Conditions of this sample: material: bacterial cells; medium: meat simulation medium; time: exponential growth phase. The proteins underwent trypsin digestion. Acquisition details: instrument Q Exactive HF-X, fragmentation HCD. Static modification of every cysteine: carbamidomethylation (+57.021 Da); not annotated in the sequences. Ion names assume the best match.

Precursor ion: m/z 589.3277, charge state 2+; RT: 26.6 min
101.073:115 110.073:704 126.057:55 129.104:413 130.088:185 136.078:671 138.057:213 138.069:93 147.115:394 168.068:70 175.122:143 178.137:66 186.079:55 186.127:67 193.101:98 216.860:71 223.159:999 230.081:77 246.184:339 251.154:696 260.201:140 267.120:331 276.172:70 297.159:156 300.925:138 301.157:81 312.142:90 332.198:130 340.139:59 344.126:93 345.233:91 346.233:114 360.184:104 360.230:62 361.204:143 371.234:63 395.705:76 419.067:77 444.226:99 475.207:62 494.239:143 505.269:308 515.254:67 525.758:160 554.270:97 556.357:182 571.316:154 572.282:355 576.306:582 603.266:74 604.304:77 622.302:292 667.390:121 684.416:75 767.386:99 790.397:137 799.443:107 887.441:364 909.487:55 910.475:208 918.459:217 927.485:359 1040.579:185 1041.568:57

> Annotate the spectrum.
y1 +K	147.115
y2 +I	260.201
y5 +PAQ	556.357
y6 +Q	684.416
y7 +D	799.443
y9 +IQ	1040.579
b2 +HI	251.154
b4 +QD	494.239
b5 +Q	622.302
b6++ +P	360.184
b7 +A	790.397
b7++	395.705
b8 +Q	918.459
y1-H2O	129.104
y1-NH3	130.088
y3-NH3	371.234
y6-NH3	667.390
y8-H2O	909.487
y8-NH3	910.475
b3-H2O	361.204
a2	223.159
internal QPA	297.159
Q immonium	101.073
H immonium	110.073

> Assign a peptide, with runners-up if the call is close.
HIQDQPAQIK
Confidence in the match: 99%

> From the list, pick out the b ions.
b2, b4, b5, b6, b7 and b8.

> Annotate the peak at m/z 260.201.
m/z 260.201 = y2; the last 2 residues (IK), charge 1+.

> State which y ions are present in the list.
y1, y2, y5, y6, y7 and y9.